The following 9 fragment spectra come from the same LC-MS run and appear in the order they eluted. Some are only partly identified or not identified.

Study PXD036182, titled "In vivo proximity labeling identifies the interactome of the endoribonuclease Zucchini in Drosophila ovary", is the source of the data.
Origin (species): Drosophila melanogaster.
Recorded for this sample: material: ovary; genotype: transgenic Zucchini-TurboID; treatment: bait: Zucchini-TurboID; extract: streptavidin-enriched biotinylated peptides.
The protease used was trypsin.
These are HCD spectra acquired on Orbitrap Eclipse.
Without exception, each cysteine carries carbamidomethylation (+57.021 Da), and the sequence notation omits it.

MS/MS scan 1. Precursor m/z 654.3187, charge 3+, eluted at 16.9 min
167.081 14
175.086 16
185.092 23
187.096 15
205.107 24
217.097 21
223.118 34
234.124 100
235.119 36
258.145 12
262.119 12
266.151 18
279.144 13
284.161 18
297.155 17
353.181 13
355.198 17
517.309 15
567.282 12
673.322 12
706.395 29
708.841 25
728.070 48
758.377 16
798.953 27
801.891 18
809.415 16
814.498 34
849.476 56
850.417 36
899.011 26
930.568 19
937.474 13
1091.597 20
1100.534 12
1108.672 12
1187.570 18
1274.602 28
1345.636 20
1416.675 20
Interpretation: NFPSVAASSYQEYKQNK
Reliability: 99%
Alternatives: none found
Calculated mass: 1959.9327 Da
Mass error: +0.8 ppm
Bonds covered: 11 of 16
Precursor neutral mass: 1959.934 Da
Peak assignments:
167.081 14 ?
175.086 16 ?
185.092 23 ?
187.096 15 ?
205.107 24 ?
217.097 21 ?
223.118 34 ?
234.124 100 a2
235.119 36 ?
258.145 12 internal-SVA
262.119 12 b2
266.151 18 internal-PSV-H2O
279.144 13 ?
284.161 18 internal-PSV
297.155 17 ?
353.181 13 ?
355.198 17 internal-PSVA
517.309 15 y4
567.282 12 y15^3+
673.322 12 y11^2+
706.395 29 ?
708.841 25 y12^2+
728.070 48 ?
758.377 16 y13^2+
798.953 27 ?
801.891 18 y14^2+
809.415 16 y6
814.498 34 ?
849.476 56 ?
850.417 36 y15^2+
899.011 26 ?
930.568 19 ?
937.474 13 y7
1091.597 20 ?
1100.534 12 y8
1108.672 12 ?
1187.570 18 y9
1274.602 28 y10
1345.636 20 y11
1416.675 20 y12

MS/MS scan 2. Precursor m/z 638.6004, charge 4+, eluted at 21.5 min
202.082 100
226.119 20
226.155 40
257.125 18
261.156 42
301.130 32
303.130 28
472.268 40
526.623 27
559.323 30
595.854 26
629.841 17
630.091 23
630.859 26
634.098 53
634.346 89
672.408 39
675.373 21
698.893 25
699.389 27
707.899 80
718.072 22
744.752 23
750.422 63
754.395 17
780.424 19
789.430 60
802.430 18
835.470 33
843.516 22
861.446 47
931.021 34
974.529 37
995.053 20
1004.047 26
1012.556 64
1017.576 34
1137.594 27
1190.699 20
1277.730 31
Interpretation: SNTPKYGLIYHSSFIGRAGLKNK
Reliability: 99%
Alternatives: none found
Calculated mass: 2550.3707 Da
Mass error: +0.7 ppm
Bonds covered: 13 of 22
Precursor neutral mass: 2550.372 Da
Peak assignments:
202.082 100 b2
226.119 20 ?
226.155 40 internal-PK
257.125 18 ?
261.156 42 y2
301.130 32 internal-YH
303.130 28 b3
472.268 40 y13^3+
526.623 27 y14^3+
559.323 30 internal-PKYGL
595.854 26 y11^2+
629.841 17 ?
630.091 23 ?
630.859 26 y12-NH3^2+
634.098 53 p-H2O^4+
634.346 89 p-NH3^4+
672.408 39 internal-PKYGLI
675.373 21 y18^3+
698.893 25 y13-H2O^2+
699.389 27 y13-NH3^2+
707.899 80 y13^2+
718.072 22 y19^3+
744.752 23 ?
750.422 63 y20^3+
754.395 17 ?
780.424 19 y14-H2O^2+
789.430 60 y14^2+
802.430 18 b22^3+
835.470 33 ?
843.516 22 y8
861.446 47 b8
931.021 34 y17^2+
974.529 37 b9
995.053 20 ?
1004.047 26 y18-NH3^2+
1012.556 64 y18^2+
1017.576 34 ?
1137.594 27 b10
1190.699 20 y11
1277.730 31 y12

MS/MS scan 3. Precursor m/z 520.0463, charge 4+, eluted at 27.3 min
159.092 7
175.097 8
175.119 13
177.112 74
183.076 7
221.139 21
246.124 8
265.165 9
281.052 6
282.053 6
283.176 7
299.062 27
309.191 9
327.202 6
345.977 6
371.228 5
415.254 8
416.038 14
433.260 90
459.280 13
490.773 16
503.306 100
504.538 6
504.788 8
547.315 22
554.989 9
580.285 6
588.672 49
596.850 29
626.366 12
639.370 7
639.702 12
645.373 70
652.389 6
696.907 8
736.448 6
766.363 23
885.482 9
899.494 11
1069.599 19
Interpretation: (ac)-TGLTNRTVVIDGRGHLLGR
Reliability: 99%
Alternatives: none found
Calculated mass: 2076.1552 Da
Mass error: +0.4 ppm
Bonds covered: 11 of 18
Precursor neutral mass: 2076.156 Da
Peak assignments:
159.092 7 ?
175.097 8 ?
175.119 13 y1
177.112 74 ?
183.076 7 b2-H2O
221.139 21 ?
246.124 8 ?
265.165 9 ?
281.052 6 ?
282.053 6 ?
283.176 7 ?
299.062 27 ?
309.191 9 ?
327.202 6 ?
345.977 6 ?
371.228 5 ?
415.254 8 ?
416.038 14 ?
433.260 90 y8^2+
459.280 13 ?
490.773 16 y9^2+
503.306 100 ?
504.538 6 ?
504.788 8 ?
547.315 22 y10^2+
554.989 9 y15^3+
580.285 6 ?
588.672 49 y16^3+
596.850 29 y11^2+
626.366 12 y17^3+
639.370 7 ?
639.702 12 ?
645.373 70 y18^3+
652.389 6 y6
696.907 8 y13^2+
736.448 6 ?
766.363 23 ?
885.482 9 b8
899.494 11 ?
1069.599 19 ?

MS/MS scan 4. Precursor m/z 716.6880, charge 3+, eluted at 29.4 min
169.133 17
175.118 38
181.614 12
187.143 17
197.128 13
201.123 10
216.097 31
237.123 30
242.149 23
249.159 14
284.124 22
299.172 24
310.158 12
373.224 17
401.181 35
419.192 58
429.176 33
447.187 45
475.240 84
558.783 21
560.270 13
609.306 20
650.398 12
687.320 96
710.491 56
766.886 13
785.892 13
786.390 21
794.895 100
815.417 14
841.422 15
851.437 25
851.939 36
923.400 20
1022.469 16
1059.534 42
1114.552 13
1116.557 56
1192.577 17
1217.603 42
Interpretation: (pyro)-QATYLGVSQTGPFKPDHYR
Reliability: 99%
Alternatives: none found
Calculated mass: 2147.0436 Da
Mass error: -0.7 ppm
Bonds covered: 10 of 18
Precursor neutral mass: 2147.042 Da
Peak assignments:
169.133 17 ?
175.118 38 y1
181.614 12 ?
187.143 17 ?
197.128 13 ?
201.123 10 ?
216.097 31 internal-SQ
237.123 30 ?
242.149 23 ?
249.159 14 ?
284.124 22 b3
299.172 24 ?
310.158 12 ?
373.224 17 internal-PFK
401.181 35 ?
419.192 58 a4
429.176 33 b4-H2O
447.187 45 b4
475.240 84 y3
558.783 21 y9^2+
560.270 13 b5
609.306 20 y10^2+
650.398 12 ?
687.320 96 y5
710.491 56 ?
766.886 13 ?
785.892 13 y14-H2O^2+
786.390 21 y14-NH3^2+
794.895 100 y14^2+
815.417 14 y6
841.422 15 ?
851.437 25 y15^2+
851.939 36 y15^2+ isotope
923.400 20 ?
1022.469 16 ?
1059.534 42 y8
1114.552 13 ?
1116.557 56 y9
1192.577 17 ?
1217.603 42 y10

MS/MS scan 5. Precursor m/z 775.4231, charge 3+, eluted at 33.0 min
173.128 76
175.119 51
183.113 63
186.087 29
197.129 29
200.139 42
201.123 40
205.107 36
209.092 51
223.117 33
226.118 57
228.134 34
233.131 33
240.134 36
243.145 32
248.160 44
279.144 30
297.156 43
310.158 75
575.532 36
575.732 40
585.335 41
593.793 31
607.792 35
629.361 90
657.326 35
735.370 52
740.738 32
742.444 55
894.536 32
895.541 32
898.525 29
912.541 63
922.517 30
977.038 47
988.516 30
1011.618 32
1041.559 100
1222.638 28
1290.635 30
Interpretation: NKEENNERTVVVGLIGPNITK
Reliability: 90%
Alternatives: none found
Calculated mass: 2323.2496 Da
Mass error: -0.9 ppm
Bonds covered: 9 of 20
Precursor neutral mass: 2323.247 Da
Peak assignments:
173.128 76 internal-TV-CO
175.119 51 ?
183.113 63 internal-TV-H2O
186.087 29 ?
197.129 29 ?
200.139 42 internal-NI-CO
201.123 40 internal-TV
205.107 36 ?
209.092 51 ?
223.117 33 ?
226.118 57 b2-NH3
228.134 34 internal-NI
233.131 33 ?
240.134 36 ?
243.145 32 b2
248.160 44 y2
279.144 30 ?
297.156 43 ?
310.158 75 ?
575.532 36 ?
575.732 40 ?
585.335 41 ?
593.793 31 ?
607.792 35 b10^2+
629.361 90 y6
657.326 35 b11^2+
735.370 52 b13^2+
740.738 32 ?
742.444 55 y7
894.536 32 y9-H2O
895.541 32 y9-H2O isotope
898.525 29 ?
912.541 63 y9
922.517 30 ?
977.038 47 y18^2+
988.516 30 ?
1011.618 32 y10
1041.559 100 y19^2+
1222.638 28 ?
1290.635 30 ?

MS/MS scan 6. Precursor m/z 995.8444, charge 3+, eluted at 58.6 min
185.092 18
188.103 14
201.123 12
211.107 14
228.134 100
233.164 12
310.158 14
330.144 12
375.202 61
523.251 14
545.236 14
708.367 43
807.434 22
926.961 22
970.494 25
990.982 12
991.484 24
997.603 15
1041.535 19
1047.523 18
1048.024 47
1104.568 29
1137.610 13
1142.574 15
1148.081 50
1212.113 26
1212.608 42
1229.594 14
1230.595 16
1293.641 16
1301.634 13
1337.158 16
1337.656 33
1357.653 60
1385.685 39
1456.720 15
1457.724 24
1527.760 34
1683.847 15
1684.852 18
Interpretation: LNFIDVGTGSLGQGVAVGAGMAYVGKNFDK
Reliability: 90%
Alternatives: none found
Calculated mass: 2984.5066 Da
Mass error: +1.6 ppm
Bonds covered: 13 of 29
Precursor neutral mass: 2984.511 Da
Peak assignments:
185.092 18 ?
188.103 14 ?
201.123 12 internal-SL
211.107 14 b2-NH3
228.134 100 b2
233.164 12 ?
310.158 14 ?
330.144 12 ?
375.202 61 b3
523.251 14 y4
545.236 14 ?
708.367 43 y6
807.434 22 y7
926.961 22 ?
970.494 25 y8
990.982 12 ?
991.484 24 ?
997.603 15 ?
1041.535 19 y9
1047.523 18 ?
1048.024 47 ?
1104.568 29 ?
1137.610 13 ?
1142.574 15 y24^2+
1148.081 50 ?
1212.113 26 ?
1212.608 42 ?
1229.594 14 y11
1230.595 16 y11 isotope
1293.641 16 ?
1301.634 13 ?
1337.158 16 ?
1337.656 33 ?
1357.653 60 y13
1385.685 39 ?
1456.720 15 y14
1457.724 24 y14 isotope
1527.760 34 y15
1683.847 15 y17
1684.852 18 y17 isotope

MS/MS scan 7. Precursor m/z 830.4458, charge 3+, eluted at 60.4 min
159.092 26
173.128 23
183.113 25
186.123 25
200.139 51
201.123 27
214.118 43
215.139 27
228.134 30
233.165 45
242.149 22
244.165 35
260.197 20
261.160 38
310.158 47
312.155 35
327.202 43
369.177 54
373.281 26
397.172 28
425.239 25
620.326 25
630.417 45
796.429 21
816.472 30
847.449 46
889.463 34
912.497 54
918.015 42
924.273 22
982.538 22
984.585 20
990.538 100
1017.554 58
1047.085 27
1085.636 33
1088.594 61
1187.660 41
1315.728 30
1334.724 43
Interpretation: (pyro)-QGDIIGVNHSRILLCEATAAVLR
Reliability: 60%
Alternatives: none found
Precursor neutral mass: 2488.316 Da
Peak assignments:
159.092 26 ?
173.128 23 ?
183.113 25 ?
186.123 25 ?
200.139 51 ?
201.123 27 ?
214.118 43 ?
215.139 27 ?
228.134 30 ?
233.165 45 ?
242.149 22 ?
244.165 35 ?
260.197 20 ?
261.160 38 ?
310.158 47 ?
312.155 35 ?
327.202 43 ?
369.177 54 a4
373.281 26 ?
397.172 28 b4
425.239 25 ?
620.326 25 ?
630.417 45 ?
796.429 21 ?
816.472 30 ?
847.449 46 ?
889.463 34 ?
912.497 54 y16^2+
918.015 42 ?
924.273 22 ?
982.538 22 ?
984.585 20 ?
990.538 100 y18^2+
1017.554 58 ?
1047.085 27 y19^2+
1085.636 33 ?
1088.594 61 ?
1187.660 41 ?
1315.728 30 ?
1334.724 43 ?

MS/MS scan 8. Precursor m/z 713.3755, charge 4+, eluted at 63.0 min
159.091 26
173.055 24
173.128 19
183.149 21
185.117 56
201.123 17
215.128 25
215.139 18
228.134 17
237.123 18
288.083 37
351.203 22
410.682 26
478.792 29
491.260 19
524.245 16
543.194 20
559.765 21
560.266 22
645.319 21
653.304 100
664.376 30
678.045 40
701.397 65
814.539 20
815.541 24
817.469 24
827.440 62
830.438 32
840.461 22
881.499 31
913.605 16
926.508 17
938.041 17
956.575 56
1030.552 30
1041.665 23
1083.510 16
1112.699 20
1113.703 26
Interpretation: DGDALLYFVKKQQWQSIEPLSAWK
Reliability: 90%
Alternatives: none found
Calculated mass: 2849.4752 Da
Mass error: -0.8 ppm
Bonds covered: 6 of 23
Precursor neutral mass: 2849.473 Da
Peak assignments:
159.091 26 immonium W
173.055 24 b2
173.128 19 ?
183.149 21 ?
185.117 56 ?
201.123 17 ?
215.128 25 ?
215.139 18 ?
228.134 17 ?
237.123 18 ?
288.083 37 b3
351.203 22 y6^2+
410.682 26 ?
478.792 29 ?
491.260 19 y4
524.245 16 ?
543.194 20 ?
559.765 21 ?
560.266 22 ?
645.319 21 ?
653.304 100 ?
664.376 30 ?
678.045 40 ?
701.397 65 y6
814.539 20 ?
815.541 24 ?
817.469 24 ?
827.440 62 ?
830.438 32 y7
840.461 22 ?
881.499 31 ?
913.605 16 ?
926.508 17 ?
938.041 17 ?
956.575 56 ?
1030.552 30 y9
1041.665 23 ?
1083.510 16 ?
1112.699 20 ?
1113.703 26 ?

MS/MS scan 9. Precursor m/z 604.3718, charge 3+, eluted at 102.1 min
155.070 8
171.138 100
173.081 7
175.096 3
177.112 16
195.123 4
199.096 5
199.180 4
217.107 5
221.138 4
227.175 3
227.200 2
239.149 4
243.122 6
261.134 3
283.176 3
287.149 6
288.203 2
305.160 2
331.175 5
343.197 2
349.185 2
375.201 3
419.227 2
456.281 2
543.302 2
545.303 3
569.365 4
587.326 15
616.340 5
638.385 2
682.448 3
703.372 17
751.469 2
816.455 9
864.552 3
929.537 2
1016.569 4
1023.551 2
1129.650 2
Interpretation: ILITQILSILSAQELR
Reliability: 99%
Alternatives: none found
Calculated mass: 1810.0928 Da
Mass error: +0.4 ppm
Bonds covered: 10 of 15
Precursor neutral mass: 1810.094 Da
Peak assignments:
155.070 8 ?
171.138 100 ?
173.081 7 ?
175.096 3 ?
177.112 16 ?
195.123 4 ?
199.096 5 ?
199.180 4 a2
217.107 5 ?
221.138 4 ?
227.175 3 b2
227.200 2 ?
239.149 4 ?
243.122 6 ?
261.134 3 ?
283.176 3 ?
287.149 6 ?
288.203 2 y2
305.160 2 ?
331.175 5 ?
343.197 2 internal-ITQ
349.185 2 ?
375.201 3 ?
419.227 2 ?
456.281 2 internal-LITQ
543.302 2 ?
545.303 3 y4
569.365 4 b5
587.326 15 ?
616.340 5 y5
638.385 2 ?
682.448 3 b6
703.372 17 y6
751.469 2 ?
816.455 9 y7
864.552 3 b8-H2O
929.537 2 y8
1016.569 4 y9
1023.551 2 ?
1129.650 2 y10